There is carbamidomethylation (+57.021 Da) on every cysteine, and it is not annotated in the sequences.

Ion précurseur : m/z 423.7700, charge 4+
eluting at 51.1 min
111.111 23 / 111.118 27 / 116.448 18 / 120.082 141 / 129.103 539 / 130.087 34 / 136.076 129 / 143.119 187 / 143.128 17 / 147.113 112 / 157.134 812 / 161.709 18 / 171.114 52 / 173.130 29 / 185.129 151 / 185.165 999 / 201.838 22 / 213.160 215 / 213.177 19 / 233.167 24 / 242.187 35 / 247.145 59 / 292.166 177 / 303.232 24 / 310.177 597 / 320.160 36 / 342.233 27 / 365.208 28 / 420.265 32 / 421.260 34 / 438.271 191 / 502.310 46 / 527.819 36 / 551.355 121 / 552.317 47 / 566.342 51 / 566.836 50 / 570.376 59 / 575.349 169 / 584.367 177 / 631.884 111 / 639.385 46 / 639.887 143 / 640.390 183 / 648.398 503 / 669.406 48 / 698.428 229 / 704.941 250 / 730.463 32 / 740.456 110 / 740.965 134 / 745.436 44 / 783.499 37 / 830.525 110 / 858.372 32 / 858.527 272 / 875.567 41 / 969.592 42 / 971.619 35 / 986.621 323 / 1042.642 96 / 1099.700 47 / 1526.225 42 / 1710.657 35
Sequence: LVALQLRSIFIKYK, probability 99%
Calculated mass: 1691.0498 Da
Backbone bonds with an ion: 9 of 13
Protein match: Proteasome assembly chaperone 2 (PSMG2, Q969U7)
Residues whose order the peaks leave open: L1-V2, L6-I9
Ions assigned:
| m/z | ion |
|---|---|
| 120.082 | immonium F |
| 129.103 | y1-H2O |
| 130.087 | y1-NH3 |
| 136.076 | immonium Y |
| 143.119 | int. VA-CO |
| 147.113 | y1 |
| 157.134 | int. AL-CO |
| 171.114 | int. VA |
| 185.129 | int. AL |
| 185.165 | a2 |
| 213.160 | b2 |
| 242.187 | int. IK |
| 292.166 | y2-H2O |
| 310.177 | y2 |
| 438.271 | y3 |
| 551.355 | y4 |
| 552.317 | int. FIKY |
| 584.367 | y9²⁺ |
| 639.887 | y10-NH3²⁺ |
| 640.390 | y10-NH3²⁺ iso1 |
| 648.398 | y10²⁺ |
| 698.428 | y5 |
| 704.941 | y11²⁺ |
| 740.456 | y12²⁺ |
| 740.965 | y12²⁺ iso1 |

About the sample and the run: Sample species: Homo sapiens. Protein cleavage by trypsin. Fragmentation used: HCD.